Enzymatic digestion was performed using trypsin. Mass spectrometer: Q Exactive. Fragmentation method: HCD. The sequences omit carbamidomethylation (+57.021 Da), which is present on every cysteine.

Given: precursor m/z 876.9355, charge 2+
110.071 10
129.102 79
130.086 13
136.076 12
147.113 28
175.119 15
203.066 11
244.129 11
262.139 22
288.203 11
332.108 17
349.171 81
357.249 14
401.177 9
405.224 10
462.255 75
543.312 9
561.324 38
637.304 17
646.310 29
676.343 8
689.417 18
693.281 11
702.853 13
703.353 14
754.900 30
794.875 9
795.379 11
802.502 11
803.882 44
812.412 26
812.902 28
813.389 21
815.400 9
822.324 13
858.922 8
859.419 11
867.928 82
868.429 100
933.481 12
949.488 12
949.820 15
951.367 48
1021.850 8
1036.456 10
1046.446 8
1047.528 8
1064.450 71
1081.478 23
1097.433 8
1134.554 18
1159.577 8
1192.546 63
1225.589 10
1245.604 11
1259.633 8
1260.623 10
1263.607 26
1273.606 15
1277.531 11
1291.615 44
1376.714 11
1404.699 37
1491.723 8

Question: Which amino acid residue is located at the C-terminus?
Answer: Lysine (K)

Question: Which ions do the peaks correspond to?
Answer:
y1-H2O: 129.102
y1-NH3: 130.086
immonium Y: 136.076
y1: 147.113
int. SD: 203.066
y2-H2O: 244.129
y2: 262.139
y3: 349.171
b3: 401.177
y4: 462.255
y5-H2O: 543.312
y5: 561.324
b10-H2O^2: 637.304
b10^2: 646.310
y6: 689.417
b5: 693.281
b11^2: 702.853
b11^2 iso1: 703.353
y12^2: 754.900
b13-H2O^2: 794.875
b13-H2O^2 iso1: 795.379
y7: 802.502
b13^2: 803.882
y13^2: 812.412
b6: 822.324
prec-H2O^2: 867.928
prec-NH3^2: 868.429
b7: 951.367
a8: 1036.456
b8-H2O: 1046.446
b8: 1064.450
b9: 1192.546
b10-H2O: 1273.606
b10: 1291.615
b11: 1404.699
b12: 1491.723

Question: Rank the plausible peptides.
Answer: EDRYEEEIKVLSDK (very high)